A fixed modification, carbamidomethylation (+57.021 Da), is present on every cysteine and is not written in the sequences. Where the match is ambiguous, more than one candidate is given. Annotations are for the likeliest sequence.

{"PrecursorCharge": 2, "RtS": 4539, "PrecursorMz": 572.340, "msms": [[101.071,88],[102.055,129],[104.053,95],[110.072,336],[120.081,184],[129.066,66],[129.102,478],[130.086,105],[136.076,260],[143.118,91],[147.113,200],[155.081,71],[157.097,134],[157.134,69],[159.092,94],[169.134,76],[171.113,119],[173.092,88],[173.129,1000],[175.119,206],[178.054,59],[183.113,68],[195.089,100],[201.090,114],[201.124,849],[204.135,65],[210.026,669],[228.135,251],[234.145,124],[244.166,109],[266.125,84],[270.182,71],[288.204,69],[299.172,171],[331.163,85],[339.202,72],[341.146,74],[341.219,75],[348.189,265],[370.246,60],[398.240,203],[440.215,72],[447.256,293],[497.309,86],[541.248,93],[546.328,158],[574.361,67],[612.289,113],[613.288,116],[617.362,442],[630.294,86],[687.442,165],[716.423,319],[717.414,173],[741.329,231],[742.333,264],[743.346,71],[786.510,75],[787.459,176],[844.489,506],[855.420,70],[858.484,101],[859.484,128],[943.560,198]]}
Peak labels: 147.11 (y1), 234.15 (y2), 348.19 (y3), 447.26 (y4), 546.33 (y5), 617.36 (y6), 716.42 (y7), 787.46 (y8), 844.49 (y9), 943.56 (y10), 201.12 (b2), 129.10 (y1-H2O), 130.09 (y1-NH3), 331.16 (y3-NH3), 183.11 (b2-H2O), 339.20 (b4-H2O), 173.13 (a2), 101.07 (int GA-CO), 129.07 (int GA), 143.12 (int AV-CO), 157.10 (int VG), 171.11 (int AV), 228.14 (int VGA), 270.18 (int LVG), 299.17 (int GAVA), 341.22 (int LVGA)
Best hit: SLVGAVAVVNSK - 99%
Monoisotopic mass: 1142.6659 Da; Cleavages seen: 10 of 11; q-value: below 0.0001; Measured neutral mass: 1142.665 Da; Residues whose order the peaks leave open: S1-L2

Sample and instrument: Biological source: Dreissena rostriformis bugensis. Sample details: material: digestive gland. Digestion was done with trypsin. Mass spectrometer: Q Exactive HF-X.